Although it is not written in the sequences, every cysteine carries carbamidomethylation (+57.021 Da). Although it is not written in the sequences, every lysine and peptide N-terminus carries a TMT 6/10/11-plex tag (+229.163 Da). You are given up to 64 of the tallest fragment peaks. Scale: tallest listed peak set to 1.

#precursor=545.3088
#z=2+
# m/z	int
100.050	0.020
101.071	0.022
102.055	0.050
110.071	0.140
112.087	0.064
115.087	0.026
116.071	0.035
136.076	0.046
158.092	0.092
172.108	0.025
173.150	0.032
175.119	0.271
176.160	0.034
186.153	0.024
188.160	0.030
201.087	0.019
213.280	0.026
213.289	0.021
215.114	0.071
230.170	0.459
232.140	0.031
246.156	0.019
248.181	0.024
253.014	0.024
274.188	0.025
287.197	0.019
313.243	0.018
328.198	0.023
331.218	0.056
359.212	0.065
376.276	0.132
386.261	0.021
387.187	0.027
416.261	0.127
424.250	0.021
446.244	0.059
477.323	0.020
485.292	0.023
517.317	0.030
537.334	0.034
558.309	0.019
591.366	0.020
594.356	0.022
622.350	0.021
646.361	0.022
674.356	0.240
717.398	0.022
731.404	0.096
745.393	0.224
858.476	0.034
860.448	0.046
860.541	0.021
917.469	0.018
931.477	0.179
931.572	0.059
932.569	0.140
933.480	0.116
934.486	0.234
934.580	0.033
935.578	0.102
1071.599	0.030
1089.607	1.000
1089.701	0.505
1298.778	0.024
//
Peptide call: ESVEAIGR (confidence 99%)
Formula: C43[13C]4H81N12[15N]O16; Cleavages seen: 6 of 7; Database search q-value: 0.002; Observed mass: 1088.603 Da
Labelled peaks:
102.06: immonium E
112.09: immonium R-NH3
158.09: y1-NH3
175.12: y1
215.11: y2-NH3
230.17: cleaved tag
232.14: y2
328.20: y3-NH3
331.22: a1
359.21: b1
387.19: internal SVEA
416.26: y4
446.24: b2
517.32: a3
646.36: a4
674.36: b4
717.40: a5
731.40: y7
745.39: b5
858.48: b6
1089.61: parent

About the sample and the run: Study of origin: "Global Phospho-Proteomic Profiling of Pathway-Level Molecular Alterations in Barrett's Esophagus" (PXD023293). The analysed material came from Homo sapiens. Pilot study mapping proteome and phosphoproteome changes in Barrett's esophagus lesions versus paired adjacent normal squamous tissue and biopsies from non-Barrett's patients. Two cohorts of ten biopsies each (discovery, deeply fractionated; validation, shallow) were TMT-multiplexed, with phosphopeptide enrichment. Conditions of this sample: material: esophageal biopsy; multiplexed: Barrett's esophagus, paired adjacent normal and non-Barrett's control biopsies. Protease for the digest: trypsin. Acquired on Q Exactive HF-X. These are deconvoluted peaks, so an ion of higher charge, the precursor included, can appear at its 1+ m/z.